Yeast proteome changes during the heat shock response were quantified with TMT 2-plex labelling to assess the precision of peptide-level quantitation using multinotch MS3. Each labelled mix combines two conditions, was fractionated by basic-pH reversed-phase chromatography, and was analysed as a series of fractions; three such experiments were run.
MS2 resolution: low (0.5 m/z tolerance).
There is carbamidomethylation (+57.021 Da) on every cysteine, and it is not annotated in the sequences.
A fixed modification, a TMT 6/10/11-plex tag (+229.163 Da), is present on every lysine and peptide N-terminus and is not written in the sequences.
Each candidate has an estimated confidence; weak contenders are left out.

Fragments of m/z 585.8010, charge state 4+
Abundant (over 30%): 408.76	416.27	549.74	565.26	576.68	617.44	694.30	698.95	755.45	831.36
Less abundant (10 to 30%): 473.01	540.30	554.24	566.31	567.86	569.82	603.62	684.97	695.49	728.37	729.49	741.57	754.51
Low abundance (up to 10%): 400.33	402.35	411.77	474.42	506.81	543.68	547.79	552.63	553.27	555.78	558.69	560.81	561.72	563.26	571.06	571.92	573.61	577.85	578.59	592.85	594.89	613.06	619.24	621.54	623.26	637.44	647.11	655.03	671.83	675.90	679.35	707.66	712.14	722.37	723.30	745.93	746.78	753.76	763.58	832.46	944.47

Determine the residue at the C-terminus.
R = arginine.

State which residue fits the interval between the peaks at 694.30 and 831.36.
The interval measures 137.06 and matches histidine (H), residue mass 137.06.

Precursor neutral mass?
(m/z − 1.00728) × 4 = 2339.175 Da.

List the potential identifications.
1) KNDQCEYLHEYNLR: 99%

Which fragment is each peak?
b8++ (755.45) | y10++ or b7++ (698.95) | b6++ (617.44) | y5 (694.30) | y6++ (416.27) | y4 (565.26) | b9+++ (549.74) | b3++ (408.76) | y6 (831.36) | y7++ or b4++ (473.01) | y8++ (554.24) | y4 iso1 (566.31) | y5 iso1 (695.49) | b5++ (552.63) | b10+++ (592.85) | y6 iso1 (832.46) | y3 (402.35)

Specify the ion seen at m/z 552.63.
The peak at m/z 552.63 is assigned to b5++, which represents the first 5 residues (KNDQC), charge 2+.

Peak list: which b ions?
b3, b5, b6, b8, b9 and b10.

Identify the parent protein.
mRNA 3'-end-processing protein YTH1 (YTH1, Q06102), residues 77 to 90.

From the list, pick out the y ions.
y3, y4, y5, y6 and y8.